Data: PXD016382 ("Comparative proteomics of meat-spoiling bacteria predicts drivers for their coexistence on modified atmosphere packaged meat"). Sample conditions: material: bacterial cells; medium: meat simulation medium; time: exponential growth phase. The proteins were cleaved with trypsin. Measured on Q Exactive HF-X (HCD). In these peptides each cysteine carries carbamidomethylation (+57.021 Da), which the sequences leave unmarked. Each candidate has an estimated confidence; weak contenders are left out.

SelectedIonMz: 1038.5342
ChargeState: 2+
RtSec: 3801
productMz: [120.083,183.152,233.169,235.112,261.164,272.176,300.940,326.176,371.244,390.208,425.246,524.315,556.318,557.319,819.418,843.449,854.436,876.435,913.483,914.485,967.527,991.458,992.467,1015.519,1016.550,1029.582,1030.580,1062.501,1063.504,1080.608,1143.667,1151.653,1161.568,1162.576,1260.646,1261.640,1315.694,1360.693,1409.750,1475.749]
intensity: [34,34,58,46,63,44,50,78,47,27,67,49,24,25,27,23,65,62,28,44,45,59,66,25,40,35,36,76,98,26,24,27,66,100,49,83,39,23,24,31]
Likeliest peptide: YAVTTMEEALLSEGFSVTK
How sure: 90%
Alternative assignments: none found
Modifications: none; Theoretical neutral mass: 2075.0133 Da; Precursor mass error: +19.5 ppm; Explained intensity: 14%; Order taken from the database: Y1-A2, V3-M6, S12-K19
Fragment annotation: 120.083 -> immonium F, 235.112 -> b2, 854.436 -> y8, 967.527 -> y9, 1080.608 -> y10, 1151.653 -> y11, 1409.750 -> y13